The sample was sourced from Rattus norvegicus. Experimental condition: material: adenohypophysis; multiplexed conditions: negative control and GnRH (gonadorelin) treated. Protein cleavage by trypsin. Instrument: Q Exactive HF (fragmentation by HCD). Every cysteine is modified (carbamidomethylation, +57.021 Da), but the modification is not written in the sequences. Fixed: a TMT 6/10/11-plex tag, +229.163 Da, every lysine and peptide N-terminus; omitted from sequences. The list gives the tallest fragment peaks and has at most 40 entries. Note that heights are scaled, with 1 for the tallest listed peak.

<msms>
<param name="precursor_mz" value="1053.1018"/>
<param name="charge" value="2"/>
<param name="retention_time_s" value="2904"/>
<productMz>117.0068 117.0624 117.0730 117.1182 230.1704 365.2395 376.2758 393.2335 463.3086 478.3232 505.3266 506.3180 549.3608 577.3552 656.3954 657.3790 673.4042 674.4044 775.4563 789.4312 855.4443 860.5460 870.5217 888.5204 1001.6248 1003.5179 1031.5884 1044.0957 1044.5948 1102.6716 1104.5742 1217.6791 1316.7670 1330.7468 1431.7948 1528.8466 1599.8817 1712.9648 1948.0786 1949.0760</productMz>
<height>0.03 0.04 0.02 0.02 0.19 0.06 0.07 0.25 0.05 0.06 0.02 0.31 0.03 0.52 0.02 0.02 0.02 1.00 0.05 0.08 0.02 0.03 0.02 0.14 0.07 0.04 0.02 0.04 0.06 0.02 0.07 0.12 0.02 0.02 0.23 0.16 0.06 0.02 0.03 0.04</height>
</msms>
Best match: YIAPTILTDVDPNSK
Confidence: secure, 99%
Lower-ranked matches: none in contention
Modified residues: only the fixed ones
Formula: C90[13C]8H159N19[15N]2O29
Monoisotopic mass: 2104.1822 Da
Error: +3.3 ppm
Share of listed intensity explained: 87%
Bonds covered: 12 of 14
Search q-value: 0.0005
From protein: Aldehyde dehydrogenase family 3 member A2 (Aldh3a2, P30839)
Protein's organism: Rattus norvegicus
Neutral mass: 2104.189 Da
Order not fixed by the main ion series: D9-V10
Ion assignments:
| m/z | ion |
|---|---|
| 376.2758 | y1 |
| 463.3086 | y2 |
| 789.4312 | y5 |
| 1003.5179 | y7 |
| 1104.5742 | y8 |
| 1330.7468 | y10 |
| 1599.8817 | y13 |
| 1712.9648 | y14 |
| 393.2335 | b1 |
| 506.3180 | b2 |
| 577.3552 | b3 |
| 674.4044 | b4 |
| 775.4563 | b5 |
| 1001.6248 | b7 |
| 1102.6716 | b8 |
| 1316.7670 | b10 |
| 1431.7948 | b11 |
| 1528.8466 | b12 |
| 657.3790 | y4-NH3 |
| 656.3954 | b4-H2O |
| 870.5217 | b6-H2O |
| 365.2395 | a1 |
| 478.3232 | a2 |
| 549.3608 | a3 |
| 1044.0957 | parent-H2O++ |
| 1044.5948 | parent-NH3++ |
| 230.1704 | cleaved tag |